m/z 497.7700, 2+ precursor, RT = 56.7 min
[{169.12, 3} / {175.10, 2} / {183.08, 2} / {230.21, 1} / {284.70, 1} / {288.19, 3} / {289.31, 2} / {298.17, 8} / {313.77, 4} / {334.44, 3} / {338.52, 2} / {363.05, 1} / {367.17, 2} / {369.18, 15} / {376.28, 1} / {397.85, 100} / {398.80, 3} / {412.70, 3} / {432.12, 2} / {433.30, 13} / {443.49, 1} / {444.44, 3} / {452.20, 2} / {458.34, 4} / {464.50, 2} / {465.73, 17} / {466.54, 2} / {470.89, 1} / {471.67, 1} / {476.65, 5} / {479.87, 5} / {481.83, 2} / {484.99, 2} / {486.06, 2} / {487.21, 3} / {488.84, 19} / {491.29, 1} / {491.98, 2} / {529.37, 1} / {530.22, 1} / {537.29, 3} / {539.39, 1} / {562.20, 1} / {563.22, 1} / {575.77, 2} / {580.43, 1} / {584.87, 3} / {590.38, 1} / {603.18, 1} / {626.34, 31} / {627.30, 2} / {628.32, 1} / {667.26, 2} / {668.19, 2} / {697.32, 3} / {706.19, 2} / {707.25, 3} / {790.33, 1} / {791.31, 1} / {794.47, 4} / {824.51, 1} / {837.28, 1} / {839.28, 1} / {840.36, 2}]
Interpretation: [+42.0106]-SAPAPAPVSR (99%)
PTMs: acetylation on the N-terminus; Formula: C43H71N13O14; Theoretical neutral mass: 993.5243 Da; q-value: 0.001; Source protein: Histidine phosphatase family protein (PAPYR_4111, A0ABQ8UPT9); Species: Paratrimastix pyriformis; Order not shown by the fragments: P5-A6, P7-R10
Ion assignments:
b3	298.17
y6++	313.77
b4	369.18
y8++	397.85
y9++	433.30
y4	458.34
parent-H2O++	488.84
b6	537.29
y6	626.34
y6 isotope	627.30
y7	697.32
y8	794.47

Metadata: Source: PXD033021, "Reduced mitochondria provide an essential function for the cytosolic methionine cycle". The sample material stems from Paratrimastix pyriformis. The proteins underwent trypsin digestion. Spectra from Orbitrap Fusion, fragmentation method CID. Fragment masses are of low resolution, good to about 0.5 m/z.